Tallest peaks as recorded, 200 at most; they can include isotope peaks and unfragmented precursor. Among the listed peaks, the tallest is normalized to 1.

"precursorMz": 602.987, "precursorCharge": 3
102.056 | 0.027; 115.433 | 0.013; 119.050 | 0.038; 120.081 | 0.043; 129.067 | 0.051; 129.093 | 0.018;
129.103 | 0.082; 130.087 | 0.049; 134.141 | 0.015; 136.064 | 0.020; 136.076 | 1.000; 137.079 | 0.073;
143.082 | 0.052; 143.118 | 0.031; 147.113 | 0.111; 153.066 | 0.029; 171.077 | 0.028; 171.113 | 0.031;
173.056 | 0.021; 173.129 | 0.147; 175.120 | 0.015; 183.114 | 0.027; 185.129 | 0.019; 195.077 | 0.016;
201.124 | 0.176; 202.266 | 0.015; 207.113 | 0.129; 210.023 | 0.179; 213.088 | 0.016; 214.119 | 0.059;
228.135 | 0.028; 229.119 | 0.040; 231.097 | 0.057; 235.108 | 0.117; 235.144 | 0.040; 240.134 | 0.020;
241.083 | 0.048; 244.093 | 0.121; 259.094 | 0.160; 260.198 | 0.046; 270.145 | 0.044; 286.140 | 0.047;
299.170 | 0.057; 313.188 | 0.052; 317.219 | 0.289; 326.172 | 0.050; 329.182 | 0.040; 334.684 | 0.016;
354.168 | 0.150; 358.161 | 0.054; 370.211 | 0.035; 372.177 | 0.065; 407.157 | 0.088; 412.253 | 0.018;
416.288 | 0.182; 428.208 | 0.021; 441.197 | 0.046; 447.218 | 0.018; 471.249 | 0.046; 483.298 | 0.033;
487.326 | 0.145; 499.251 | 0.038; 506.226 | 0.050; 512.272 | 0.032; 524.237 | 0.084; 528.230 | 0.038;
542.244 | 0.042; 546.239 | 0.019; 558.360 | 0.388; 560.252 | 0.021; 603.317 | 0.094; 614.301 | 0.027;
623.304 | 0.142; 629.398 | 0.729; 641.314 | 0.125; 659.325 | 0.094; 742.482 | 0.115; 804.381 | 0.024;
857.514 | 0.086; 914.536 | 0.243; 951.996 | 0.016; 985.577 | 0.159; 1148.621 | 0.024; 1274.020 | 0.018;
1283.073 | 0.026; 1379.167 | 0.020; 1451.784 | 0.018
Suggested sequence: EEISTVYAGDIAAAVGLK
Estimated probability: 99%
Alternatives: nothing close
Formula: C80H131N19O28; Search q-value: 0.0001; Protein match: Elongation factor G (fusA, P80868); Species: Bacillus subtilis; Neutral mass: 1805.939 Da
Annotation:
m/z 147.113: y1+
m/z 260.198: y2+
m/z 317.219: y3+
m/z 416.288: y4+
m/z 487.326: y5+
m/z 558.360: y6+
m/z 629.398: y7+
m/z 742.482: y8+
m/z 857.514: y9+
m/z 914.536: y10+
m/z 985.577: y11+
m/z 1148.621: y12+
m/z 259.094: b2+
m/z 372.177: b3+
m/z 560.252: b5+
m/z 659.325: b6+
m/z 129.103: y1-H2O+
m/z 130.087: y1-NH3+
m/z 241.083: b2-H2O+
m/z 354.168: b3-H2O+
m/z 441.197: b4-H2O+
m/z 542.244: b5-H2O+
m/z 641.314: b6-H2O+
m/z 804.381: b7-H2O+
m/z 102.056: a1+
m/z 231.097: a2+
m/z 129.067: AG internal
m/z 143.082: AA internal
m/z 143.118: AV-CO internal
m/z 171.113: AV internal
m/z 173.056: GD internal
m/z 173.129: IS-CO internal
m/z 183.114: IS-H2O internal
m/z 185.129: IA internal
m/z 201.124: IS internal
m/z 207.113: YA-CO internal
m/z 214.119: AAA internal
m/z 228.135: AVG internal
m/z 229.119: DI internal
m/z 235.108: YA internal
m/z 244.093: AGD internal
m/z 286.140: GDI internal
m/z 299.170: AAVG internal
m/z 313.188: AAAV internal
m/z 407.157: YAGD internal
m/z 136.076: imm(Y)
m/z 137.079: imm(Y) isotope

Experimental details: The sample originates from Bacillus subtilis subsp. subtilis str. 168. Experimental condition: strain: 168. Protease: trypsin. The instrument was Q Exactive.